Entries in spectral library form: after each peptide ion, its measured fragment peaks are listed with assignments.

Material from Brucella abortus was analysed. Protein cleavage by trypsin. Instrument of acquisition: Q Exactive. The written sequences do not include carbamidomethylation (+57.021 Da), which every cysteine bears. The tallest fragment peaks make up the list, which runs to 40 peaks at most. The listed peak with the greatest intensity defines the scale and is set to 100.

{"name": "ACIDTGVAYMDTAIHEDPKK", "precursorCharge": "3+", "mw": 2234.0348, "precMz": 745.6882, "mz": [129.103, 136.076, 204.081, 211.461, 215.049, 226.156, 232.075, 246.127, 254.151, 256.095, 274.106, 302.151, 345.176, 359.170, 372.261, 373.222, 382.138, 444.211, 618.328, 724.354, 753.388, 759.878, 760.377, 837.919, 866.481, 888.450, 913.382, 937.498, 945.960, 1002.508, 1038.571, 1076.446, 1147.467, 1148.509, 1153.588, 1284.623, 1447.693, 1518.749, 1519.706, 1520.687], "int": [23, 9, 24, 9, 37, 29, 100, 17, 18, 12, 9, 18, 11, 14, 74, 26, 9, 12, 36, 9, 24, 9, 10, 11, 9, 11, 12, 11, 17, 11, 14, 11, 17, 9, 24, 30, 21, 28, 25, 13], "ion": ["y1-H2O", "immonium Y", "a2", "", "", "int. PK", "b2", "", "", "int. DTG-H2O", "int. DTG", "", "", "", "y3", "", "int. HED", "", "", "y12++", "y6", "y13++", "y13++ iso1", "y15++", "y7", "y16++", "", "y8", "y17++", "y18++", "y9", "", "", "", "y10", "y11", "y12", "y13", "", ""]}
Assignment confidence: very high